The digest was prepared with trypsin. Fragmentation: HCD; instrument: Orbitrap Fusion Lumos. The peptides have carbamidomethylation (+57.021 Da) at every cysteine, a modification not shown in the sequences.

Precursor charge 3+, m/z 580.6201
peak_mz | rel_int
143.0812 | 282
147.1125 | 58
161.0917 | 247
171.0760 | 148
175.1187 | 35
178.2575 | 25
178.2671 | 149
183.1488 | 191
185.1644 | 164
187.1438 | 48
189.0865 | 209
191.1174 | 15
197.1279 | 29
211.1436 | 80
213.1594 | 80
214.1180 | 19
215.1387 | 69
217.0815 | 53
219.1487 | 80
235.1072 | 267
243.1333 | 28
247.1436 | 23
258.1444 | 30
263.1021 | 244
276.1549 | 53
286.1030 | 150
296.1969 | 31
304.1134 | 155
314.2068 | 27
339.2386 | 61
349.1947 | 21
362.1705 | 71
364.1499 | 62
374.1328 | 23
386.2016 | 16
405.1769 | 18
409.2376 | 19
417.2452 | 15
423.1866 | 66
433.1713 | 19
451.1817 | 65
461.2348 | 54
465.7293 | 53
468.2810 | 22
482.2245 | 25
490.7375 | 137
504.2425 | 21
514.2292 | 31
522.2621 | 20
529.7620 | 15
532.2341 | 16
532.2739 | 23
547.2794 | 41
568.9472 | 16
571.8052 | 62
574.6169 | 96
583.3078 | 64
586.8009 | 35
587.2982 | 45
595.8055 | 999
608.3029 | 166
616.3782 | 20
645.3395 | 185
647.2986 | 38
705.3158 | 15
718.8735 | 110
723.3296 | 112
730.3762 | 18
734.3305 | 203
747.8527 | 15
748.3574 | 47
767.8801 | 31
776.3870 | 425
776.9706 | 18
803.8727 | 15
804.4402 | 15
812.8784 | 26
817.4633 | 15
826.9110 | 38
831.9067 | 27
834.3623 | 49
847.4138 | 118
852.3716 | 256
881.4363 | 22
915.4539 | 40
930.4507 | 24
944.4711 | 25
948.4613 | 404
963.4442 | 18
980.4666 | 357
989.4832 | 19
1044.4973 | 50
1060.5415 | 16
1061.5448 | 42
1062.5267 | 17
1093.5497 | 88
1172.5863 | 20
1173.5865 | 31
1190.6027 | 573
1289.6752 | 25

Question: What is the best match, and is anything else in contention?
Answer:
- STDFVPIKEDFGQEK | 99%

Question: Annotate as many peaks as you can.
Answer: 147.1125 y1, 161.0917 a2, 171.0760 b2-H2O, 183.1488 internal PI-CO, 189.0865 b2, 197.1279 internal VP, 211.1436 internal PI, 217.0815 internal TD, 219.1487 internal FV-CO, 235.1072 internal DF-CO, 247.1436 internal FV, 258.1444 y2-H2O, 263.1021 internal DF, 276.1549 y2, 286.1030 b3-H2O, 304.1134 b3, 339.2386 internal PIK, 362.1705 y6++, 364.1499 internal TDF, 386.2016 y3-H2O, 423.1866 a4, 433.1713 b4-H2O, 451.1817 b4, 461.2348 y4, 468.2810 internal PIKE, 482.2245 y8-NH3++, 490.7375 y8++, 532.2341 b5-H2O, 547.2794 y9++, 574.6169 p-H2O+++, 583.3078 internal PIKED, 586.8009 y10-H2O++, 587.2982 y10-NH3++, 595.8055 y10++, 608.3029 y5, 645.3395 y11++, 647.2986 b6, 705.3158 y6-H2O, 718.8735 y12++, 723.3296 y6, 730.3762 internal PIKEDF, 767.8801 y13-NH3++, 776.3870 y13++, 826.9110 y14++, 834.3623 y7-H2O, 852.3716 y7, 963.4442 y8-NH3, 980.4666 y8, 1093.5497 y9, 1172.5863 y10-H2O, 1173.5865 y10-NH3, 1190.6027 y10, 1289.6752 y11

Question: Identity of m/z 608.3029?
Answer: The peak at m/z 608.3029 is assigned to y5, which represents the last 5 residues (FGQEK), charge 1+.

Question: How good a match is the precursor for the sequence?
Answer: Calculated m/z: 580.6211; error: -1.7 ppm.